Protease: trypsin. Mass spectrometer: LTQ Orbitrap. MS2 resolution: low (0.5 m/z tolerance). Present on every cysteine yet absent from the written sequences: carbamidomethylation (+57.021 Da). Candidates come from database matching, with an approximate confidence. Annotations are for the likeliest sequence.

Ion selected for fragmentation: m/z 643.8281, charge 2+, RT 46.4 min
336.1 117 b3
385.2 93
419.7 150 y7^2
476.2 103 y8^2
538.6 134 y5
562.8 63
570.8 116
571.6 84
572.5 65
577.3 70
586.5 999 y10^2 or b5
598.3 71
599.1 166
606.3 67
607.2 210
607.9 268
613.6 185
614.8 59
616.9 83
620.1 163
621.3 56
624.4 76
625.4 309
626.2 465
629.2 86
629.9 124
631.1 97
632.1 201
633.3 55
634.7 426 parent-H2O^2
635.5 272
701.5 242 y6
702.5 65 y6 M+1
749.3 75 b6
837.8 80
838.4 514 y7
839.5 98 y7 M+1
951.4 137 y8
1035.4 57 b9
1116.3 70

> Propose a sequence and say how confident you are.
DGYIHYGQTVK(+6.02)
Match confidence: near certain

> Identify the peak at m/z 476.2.
Ion y8^2 is the peak at m/z 476.2: the last 8 residues (IHYGQTVK), charge 2+.

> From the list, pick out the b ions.
b3, b6 and b9.

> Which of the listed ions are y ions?
y5, y6, y7 and y8.

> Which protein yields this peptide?
Recombining binding protein suppressor of hairless (Rbpj, P31266), residues 265 to 275.